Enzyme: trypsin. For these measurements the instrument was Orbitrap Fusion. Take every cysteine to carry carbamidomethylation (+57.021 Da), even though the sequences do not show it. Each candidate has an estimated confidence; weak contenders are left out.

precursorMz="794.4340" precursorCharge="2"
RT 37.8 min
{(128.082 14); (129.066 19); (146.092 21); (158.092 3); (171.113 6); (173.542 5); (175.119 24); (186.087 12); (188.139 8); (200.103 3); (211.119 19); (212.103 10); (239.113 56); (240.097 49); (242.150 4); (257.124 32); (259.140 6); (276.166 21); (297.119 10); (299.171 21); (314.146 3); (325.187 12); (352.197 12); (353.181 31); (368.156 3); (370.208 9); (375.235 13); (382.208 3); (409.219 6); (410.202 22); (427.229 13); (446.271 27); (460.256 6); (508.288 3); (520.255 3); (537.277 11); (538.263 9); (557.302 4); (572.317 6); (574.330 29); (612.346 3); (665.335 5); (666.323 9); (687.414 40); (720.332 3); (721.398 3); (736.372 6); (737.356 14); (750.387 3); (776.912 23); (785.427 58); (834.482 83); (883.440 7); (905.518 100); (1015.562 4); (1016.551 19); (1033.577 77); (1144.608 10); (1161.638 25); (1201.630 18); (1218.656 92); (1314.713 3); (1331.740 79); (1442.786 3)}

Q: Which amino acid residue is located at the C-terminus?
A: Arginine, i.e. R.

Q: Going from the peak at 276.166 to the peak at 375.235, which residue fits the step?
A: The distance between the peaks is 99.069, which fits the residue mass of valine (V), 99.068.

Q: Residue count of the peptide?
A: 14 amino acid residues.

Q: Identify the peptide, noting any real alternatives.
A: QQLGQQAFLQAVTR
Probability: 0.99

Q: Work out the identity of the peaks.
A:
y1-NH3	158.092
int LG	171.113
y1	175.119
int GQ	186.087
int QA	200.103
b2-H2O	239.113
b2-NH3	240.097
int QL	242.150
b2	257.124
y2-NH3	259.140
y2	276.166
int QLG	299.171
int GQQ	314.146
b3-H2O	352.197
b3-NH3	353.181
b3	370.208
y3	375.235
b4-H2O	409.219
b4-NH3	410.202
b4	427.229
y4	446.271
int QAFL	460.256
y9-H2O²⁺	508.288
b5-H2O	537.277
b5-NH3	538.263
y5-NH3	557.302
y10-H2O²⁺	572.317
y5	574.330
b6-H2O	665.335
b6-NH3	666.323
y6	687.414
y13-H2O²⁺	721.398
b7-H2O	736.372
b7-NH3	737.356
precursor-H2O²⁺	785.427
y7	834.482
b8-H2O	883.440
y8	905.518
y9-H2O	1015.562
y9-NH3	1016.551
y9	1033.577
y10-NH3	1144.608
y10	1161.638
y11-NH3	1201.630
y11	1218.656
y12-NH3	1314.713
y12	1331.740
y13-NH3	1442.786